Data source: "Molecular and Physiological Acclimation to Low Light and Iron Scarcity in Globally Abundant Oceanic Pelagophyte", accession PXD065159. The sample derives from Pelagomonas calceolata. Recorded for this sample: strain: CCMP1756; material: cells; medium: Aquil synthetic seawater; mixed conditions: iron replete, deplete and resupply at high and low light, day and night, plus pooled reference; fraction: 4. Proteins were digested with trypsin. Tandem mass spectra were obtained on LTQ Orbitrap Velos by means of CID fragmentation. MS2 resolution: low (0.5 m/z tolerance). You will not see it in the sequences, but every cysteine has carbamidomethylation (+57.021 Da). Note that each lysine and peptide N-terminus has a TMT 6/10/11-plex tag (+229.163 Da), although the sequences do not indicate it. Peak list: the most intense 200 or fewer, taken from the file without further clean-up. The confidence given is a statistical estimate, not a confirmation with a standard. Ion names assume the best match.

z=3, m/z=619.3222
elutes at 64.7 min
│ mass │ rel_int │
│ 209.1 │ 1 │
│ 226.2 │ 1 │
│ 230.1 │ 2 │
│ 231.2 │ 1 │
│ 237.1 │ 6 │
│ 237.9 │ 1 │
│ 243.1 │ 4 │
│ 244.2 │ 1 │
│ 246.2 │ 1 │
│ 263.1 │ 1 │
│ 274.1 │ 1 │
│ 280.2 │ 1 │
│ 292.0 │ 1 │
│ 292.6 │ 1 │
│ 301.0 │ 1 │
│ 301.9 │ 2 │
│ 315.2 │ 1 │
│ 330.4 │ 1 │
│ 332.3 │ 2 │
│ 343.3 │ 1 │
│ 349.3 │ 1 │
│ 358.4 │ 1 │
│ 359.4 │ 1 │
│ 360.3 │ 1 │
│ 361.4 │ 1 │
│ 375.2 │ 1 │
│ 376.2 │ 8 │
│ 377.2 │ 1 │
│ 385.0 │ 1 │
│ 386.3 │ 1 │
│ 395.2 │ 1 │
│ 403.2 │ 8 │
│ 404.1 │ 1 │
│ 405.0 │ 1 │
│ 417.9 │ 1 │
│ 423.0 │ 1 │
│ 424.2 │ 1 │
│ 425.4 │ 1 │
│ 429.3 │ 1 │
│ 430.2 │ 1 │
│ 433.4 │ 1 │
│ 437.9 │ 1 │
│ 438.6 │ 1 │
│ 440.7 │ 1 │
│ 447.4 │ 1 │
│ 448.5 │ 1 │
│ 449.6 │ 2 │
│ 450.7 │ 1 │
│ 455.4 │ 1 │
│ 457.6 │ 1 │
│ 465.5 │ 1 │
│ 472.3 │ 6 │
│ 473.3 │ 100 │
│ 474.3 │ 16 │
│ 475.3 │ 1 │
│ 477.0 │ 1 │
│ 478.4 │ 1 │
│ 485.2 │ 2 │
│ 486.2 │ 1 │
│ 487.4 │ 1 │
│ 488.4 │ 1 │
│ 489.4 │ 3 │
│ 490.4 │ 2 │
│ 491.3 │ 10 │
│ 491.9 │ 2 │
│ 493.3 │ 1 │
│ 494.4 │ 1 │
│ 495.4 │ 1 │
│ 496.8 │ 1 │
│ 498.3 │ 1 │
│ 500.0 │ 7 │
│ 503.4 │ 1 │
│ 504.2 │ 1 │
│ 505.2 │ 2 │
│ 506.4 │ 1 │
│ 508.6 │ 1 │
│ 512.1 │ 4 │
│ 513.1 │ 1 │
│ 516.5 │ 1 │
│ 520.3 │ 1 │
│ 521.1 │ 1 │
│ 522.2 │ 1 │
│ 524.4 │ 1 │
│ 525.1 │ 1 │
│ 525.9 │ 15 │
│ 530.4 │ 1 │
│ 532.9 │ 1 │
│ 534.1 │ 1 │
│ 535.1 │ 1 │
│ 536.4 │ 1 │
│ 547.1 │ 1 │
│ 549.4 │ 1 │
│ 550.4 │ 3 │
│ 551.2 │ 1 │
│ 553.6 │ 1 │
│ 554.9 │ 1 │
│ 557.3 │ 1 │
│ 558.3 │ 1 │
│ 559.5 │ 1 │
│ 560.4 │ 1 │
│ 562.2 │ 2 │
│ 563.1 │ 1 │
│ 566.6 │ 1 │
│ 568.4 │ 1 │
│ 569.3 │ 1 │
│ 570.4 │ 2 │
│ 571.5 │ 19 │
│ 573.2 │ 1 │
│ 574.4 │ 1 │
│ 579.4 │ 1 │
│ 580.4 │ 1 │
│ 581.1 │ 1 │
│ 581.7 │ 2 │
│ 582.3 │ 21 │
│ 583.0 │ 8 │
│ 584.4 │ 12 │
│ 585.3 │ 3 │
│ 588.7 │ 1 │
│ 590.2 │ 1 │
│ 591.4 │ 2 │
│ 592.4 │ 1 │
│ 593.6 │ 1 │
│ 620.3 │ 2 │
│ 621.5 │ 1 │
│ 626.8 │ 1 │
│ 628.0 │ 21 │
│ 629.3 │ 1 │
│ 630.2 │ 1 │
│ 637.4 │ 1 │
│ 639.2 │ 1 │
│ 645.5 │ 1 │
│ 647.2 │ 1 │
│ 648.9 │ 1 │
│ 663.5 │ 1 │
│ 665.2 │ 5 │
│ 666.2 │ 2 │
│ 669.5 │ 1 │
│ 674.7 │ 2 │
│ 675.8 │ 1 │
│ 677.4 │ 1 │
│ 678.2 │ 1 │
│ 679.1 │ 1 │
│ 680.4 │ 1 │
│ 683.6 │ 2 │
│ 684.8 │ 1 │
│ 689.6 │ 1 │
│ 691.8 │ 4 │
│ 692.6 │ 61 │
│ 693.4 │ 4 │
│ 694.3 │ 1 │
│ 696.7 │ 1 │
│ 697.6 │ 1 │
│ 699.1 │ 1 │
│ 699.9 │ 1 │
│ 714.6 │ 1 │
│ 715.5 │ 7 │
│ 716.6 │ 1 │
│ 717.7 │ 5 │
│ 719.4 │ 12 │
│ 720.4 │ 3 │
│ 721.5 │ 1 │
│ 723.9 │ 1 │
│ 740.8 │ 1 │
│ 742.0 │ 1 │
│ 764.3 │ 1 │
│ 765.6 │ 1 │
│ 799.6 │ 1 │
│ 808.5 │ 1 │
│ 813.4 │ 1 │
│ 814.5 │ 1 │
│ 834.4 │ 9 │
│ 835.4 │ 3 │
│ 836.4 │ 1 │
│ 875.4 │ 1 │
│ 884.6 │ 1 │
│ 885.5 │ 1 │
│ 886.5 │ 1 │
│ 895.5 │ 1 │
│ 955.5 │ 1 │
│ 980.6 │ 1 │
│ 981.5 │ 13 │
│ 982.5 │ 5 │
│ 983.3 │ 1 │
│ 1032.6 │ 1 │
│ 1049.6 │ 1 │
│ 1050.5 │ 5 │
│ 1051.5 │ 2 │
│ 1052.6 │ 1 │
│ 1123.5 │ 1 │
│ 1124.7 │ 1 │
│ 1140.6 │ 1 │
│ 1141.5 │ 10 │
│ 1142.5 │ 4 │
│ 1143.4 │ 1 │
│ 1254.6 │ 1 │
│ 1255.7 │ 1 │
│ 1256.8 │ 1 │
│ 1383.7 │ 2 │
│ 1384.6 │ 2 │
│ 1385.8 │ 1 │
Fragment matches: y_1 +K = 376.2 | y_2 +P = 473.3 | y_2++ = 237.1 | y_4 +LE = 715.5 | y_6++ +FC = 512.1 | b_2 +MQ = 489.4 | b_4 +MV = 719.4 | b_5 +D = 834.4 | b_6 +F = 981.5 | b_6++ = 491.3 | b_7 +C = 1141.5 | b_7++ = 571.5 | b_8++ +L = 628.0 | b_9++ +E = 692.6 | y_3-H2O = 584.4 | b_2-NH3 = 472.3 | b_7-H2O++ = 562.2 | y_1 iso1 = 377.2 | y_2 iso1 = 474.3 | y_4 iso1 = 716.6 | b_4 iso1 = 720.4 | b_5 iso1 = 835.4 | b_6 iso1 = 982.5 | b_7 iso1 = 1142.5
Putative peptide: MQMVDFCLEPK
Match confidence: confident
Calculated monoisotopic mass: 1854.9448 Da
Mass error: -0.0 ppm
Matched intensity: 62%
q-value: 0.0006
Order taken from the database: M1-Q2, M3-V4